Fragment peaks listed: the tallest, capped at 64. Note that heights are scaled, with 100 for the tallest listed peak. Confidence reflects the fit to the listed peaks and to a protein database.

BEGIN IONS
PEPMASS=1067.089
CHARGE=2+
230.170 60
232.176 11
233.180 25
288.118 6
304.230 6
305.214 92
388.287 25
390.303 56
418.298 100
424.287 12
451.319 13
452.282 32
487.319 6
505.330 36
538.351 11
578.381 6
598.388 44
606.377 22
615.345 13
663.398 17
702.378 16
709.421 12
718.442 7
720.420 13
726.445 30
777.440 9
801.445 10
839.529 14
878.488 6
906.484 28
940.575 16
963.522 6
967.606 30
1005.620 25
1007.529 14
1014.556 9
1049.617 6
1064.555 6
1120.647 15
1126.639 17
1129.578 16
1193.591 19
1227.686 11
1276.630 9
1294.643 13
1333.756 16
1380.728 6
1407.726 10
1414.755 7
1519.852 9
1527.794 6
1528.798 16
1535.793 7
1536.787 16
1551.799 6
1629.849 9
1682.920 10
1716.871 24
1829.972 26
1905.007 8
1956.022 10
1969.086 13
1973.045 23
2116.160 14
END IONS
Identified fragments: 288.118: internal-GET, 305.214: whole tag, 390.303: a1, 418.298: b1, 487.319: b2-H2O, 505.330: b2, 578.381: a3, 598.388: y2, 606.377: b3, 663.398: b4, 709.421: y3-NH3, 720.420: b5, 726.445: y3, 777.440: b6, 839.529: y4, 878.488: a7, 906.484: b7, 940.575: y5, 1007.529: b8, 1064.555: b9, 1126.639: y7, 1193.591: b10, 1227.686: y8, 1276.630: b11-H2O, 1294.643: b11, 1407.726: b12, 1527.794: y12, 1535.793: b13
Peptide call: (+304.21)-ISTGGGETGETLQK(+304.21)F
ID confidence: 99%
PTMs: a TMTpro tag on the N-terminus and a TMTpro tag on K14
Formula: C81[13C]14H155N19[15N]4O31
Theoretical neutral mass: 2132.1610 Da
Explained intensity: 53%
Source protein: Periostin (Postn, Q62009)
Location: 767-781
Species: Mus musculus
Measured neutral mass: 2132.163 Da
Specificity: one end was not made by the enzyme
Residues the ladder does not order: K14-F15

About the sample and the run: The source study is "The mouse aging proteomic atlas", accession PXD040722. The sample under study is from Mus musculus. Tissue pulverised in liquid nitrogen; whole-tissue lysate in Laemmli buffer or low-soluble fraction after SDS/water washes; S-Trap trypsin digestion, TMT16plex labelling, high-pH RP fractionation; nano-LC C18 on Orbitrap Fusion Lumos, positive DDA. Recorded for this sample: strain: C57BL/6J; genotype: wild type; mixed in run: ages 6, 15, 24 and 30 months. The proteins were cleaved with trypsin. Spectra were acquired on Orbitrap Fusion Lumos.